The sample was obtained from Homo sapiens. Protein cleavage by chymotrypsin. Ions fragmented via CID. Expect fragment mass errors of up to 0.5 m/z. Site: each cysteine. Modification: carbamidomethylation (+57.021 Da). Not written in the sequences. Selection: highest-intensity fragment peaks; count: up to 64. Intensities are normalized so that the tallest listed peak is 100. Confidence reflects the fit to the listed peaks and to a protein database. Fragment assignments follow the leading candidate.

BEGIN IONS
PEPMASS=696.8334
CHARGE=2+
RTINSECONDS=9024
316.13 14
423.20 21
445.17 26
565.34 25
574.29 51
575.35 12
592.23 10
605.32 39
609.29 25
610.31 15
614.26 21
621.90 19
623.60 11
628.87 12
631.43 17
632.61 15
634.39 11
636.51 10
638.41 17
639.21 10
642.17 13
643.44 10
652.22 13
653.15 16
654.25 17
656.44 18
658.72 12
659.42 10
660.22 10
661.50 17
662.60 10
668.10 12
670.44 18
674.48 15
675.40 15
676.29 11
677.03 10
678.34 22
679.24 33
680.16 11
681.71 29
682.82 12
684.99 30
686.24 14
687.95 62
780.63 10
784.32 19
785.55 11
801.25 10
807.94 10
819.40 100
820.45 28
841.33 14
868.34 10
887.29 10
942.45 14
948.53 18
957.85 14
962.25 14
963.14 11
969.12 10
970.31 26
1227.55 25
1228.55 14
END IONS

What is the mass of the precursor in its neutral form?
Evaluating 2 × (m/z − 1.00728) gives 1391.652 Da.

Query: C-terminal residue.
Phenylalanine, i.e. F.

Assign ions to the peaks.
y3 +TRF 423.20 | y5 +GE 609.29 | y7 +PL 819.40 | y8 +E 948.53 | b3 +[Gln->pyro-Glu]-QFW 445.17 | b4 +E 574.29 | b6 +PL 784.32 | b7 +G 841.33 | b8 +E 970.31 | b10 +TR 1227.55 | y5-NH3 592.23 | b5-H2O 653.15 | b5-NH3 654.25 | b10-H2O^2 605.32 | a8 942.45 | prec-H2O^2 687.95 | b4 iso1 575.35 | y7 iso1 820.45 | b10 iso1 1228.55

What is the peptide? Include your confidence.
[Gln->pyro-Glu]-QFWEPLGETRF
Estimated confidence: confident